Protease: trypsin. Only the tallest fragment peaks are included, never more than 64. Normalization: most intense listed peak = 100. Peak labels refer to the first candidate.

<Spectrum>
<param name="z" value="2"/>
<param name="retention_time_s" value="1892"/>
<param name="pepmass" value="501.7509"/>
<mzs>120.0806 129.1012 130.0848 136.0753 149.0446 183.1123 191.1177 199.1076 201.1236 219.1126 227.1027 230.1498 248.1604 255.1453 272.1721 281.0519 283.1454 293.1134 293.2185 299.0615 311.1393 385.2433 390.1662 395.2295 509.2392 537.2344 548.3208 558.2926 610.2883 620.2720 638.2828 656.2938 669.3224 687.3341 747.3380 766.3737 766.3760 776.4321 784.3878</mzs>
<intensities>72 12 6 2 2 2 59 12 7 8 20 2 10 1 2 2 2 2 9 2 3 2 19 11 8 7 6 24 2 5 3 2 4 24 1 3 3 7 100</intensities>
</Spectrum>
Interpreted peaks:
- y2, 248.1604
- y3, 395.2295
- y4, 558.2926
- y5, 687.3341
- y6, 784.3878
- b2, 219.1126
- y1-H2O, 129.1012
- y1-NH3, 130.0848
- y2-H2O, 230.1498
- y5-H2O, 669.3224
- y6-H2O, 766.3760
- a2, 191.1177
- internal PE-CO, 199.1076
- internal PE, 227.1027
- internal YF-CO, 283.1454
- internal EY, 293.1134
- internal YF, 311.1393
- internal PEY, 390.1662
- internal FPEY, 537.2344
- internal PEYFT, 638.2828
- imm(F), 120.0806
- imm(Y), 136.0753
Best hit: AFPEYFTK
Estimated confidence: 99%
Alternative assignments: n/a
Modified residues: none
Theoretical neutral mass: 1001.4858 Da
Order not fixed by the main ion series: A1-F2, T7-K8